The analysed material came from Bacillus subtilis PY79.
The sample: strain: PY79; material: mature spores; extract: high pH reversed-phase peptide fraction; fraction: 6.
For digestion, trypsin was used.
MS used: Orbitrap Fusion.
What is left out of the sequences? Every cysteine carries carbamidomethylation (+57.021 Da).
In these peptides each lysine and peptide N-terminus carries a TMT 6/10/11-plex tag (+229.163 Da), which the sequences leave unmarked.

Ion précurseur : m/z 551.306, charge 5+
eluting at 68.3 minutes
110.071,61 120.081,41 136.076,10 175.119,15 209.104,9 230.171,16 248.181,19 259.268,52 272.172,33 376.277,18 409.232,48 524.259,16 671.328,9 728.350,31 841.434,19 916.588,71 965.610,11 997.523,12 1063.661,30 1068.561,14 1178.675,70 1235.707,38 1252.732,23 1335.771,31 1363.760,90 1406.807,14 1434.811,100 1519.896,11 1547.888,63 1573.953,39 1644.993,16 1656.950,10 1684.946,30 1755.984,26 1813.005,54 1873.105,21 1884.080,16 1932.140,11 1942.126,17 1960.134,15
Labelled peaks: y1 +R 175.119, y2 +P 272.172, y3 +H 409.232, y4 +D 524.259, y5 +F 671.328, y6 +G 728.350, y7 +L 841.434, y9 +GV 997.523, y10 +A 1068.561, b4 916.588, b5 +F 1063.661, b6 +N[Deamidated] 1178.675, b7 +G 1235.707, b8 +Q 1363.760, b9 +A 1434.811, b10 +L 1547.888, b11 +H 1684.946, b12 +A 1755.984, b13 +G 1813.005, a8 1335.771, a9 1406.807, a10 1519.896, a11 1656.950, internal HA 209.104, immonium H 110.071, immonium F 120.081, intact tag 230.171
First choice: KTIDFN[Deamidated]GQALHAGVLGFDHPR
Chance of being right: 0.98
Other contenders: none found
Calculated mass: 2751.4862 Da; Matched intensity: 78%; Bonds covered: 17 of 20; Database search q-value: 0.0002; From protein: Uncharacterized RNA pseudouridine synthase YlyB (ylyB, Q45480); Protein's organism: Bacillus subtilis; Residues whose order the peaks leave open: K1-D4